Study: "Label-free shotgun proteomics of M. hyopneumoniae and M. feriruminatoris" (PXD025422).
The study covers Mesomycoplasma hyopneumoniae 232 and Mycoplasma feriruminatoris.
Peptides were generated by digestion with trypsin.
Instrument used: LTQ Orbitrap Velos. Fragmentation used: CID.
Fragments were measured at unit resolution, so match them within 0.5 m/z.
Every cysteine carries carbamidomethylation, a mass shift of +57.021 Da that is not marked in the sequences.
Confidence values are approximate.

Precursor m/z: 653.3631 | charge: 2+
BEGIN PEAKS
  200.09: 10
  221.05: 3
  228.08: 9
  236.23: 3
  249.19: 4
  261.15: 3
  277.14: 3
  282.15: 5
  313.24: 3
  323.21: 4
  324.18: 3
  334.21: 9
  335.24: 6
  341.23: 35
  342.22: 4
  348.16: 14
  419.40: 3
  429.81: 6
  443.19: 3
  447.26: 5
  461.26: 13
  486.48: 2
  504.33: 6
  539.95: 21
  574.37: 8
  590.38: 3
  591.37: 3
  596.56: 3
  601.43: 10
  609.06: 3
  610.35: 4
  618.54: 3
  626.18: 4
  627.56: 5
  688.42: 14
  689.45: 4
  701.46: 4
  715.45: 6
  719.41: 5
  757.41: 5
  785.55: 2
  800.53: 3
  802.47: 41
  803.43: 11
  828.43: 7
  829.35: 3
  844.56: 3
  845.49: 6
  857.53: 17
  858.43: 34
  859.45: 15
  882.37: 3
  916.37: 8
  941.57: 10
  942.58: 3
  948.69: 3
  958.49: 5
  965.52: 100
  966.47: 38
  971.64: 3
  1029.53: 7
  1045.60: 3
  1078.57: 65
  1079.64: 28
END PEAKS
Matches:
#1 NLLYNNIISGGK [0.99]
Modified residues: none
Formula: C58H96N16O18
Cleavages seen: 8 of 11
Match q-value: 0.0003
Protein: DNA-directed RNA polymerase subunit beta (rpoB, Q5ZZS1)
Species: Mesomycoplasma hyopneumoniae
Precursor neutral mass: 1304.712 Da
Peaks accounted for: 261.15 y3 | 348.16 y4 | 461.26 y5 | 574.37 y6 | 688.42 y7 | 802.47 y8 | 965.52 y9 | 1078.57 y10 | 539.95 y10 2+ | 228.08 b2 | 341.23 b3 | 504.33 b4 | 845.49 b7 | 958.49 b8 | 1045.60 b9 | 443.19 y5-H2O | 323.21 b3-H2O | 601.43 b5-NH3 | 828.43 b7-NH3 | 941.57 b8-NH3 | 200.09 a2 | 313.24 a3 | 590.38 a5 | 689.45 y7 M+1 | 803.43 y8 M+1 | 829.35 b7-NH3 M+1 | 942.58 b8-NH3 M+1 | 966.47 y9 M+1 | 1079.64 y10 M+1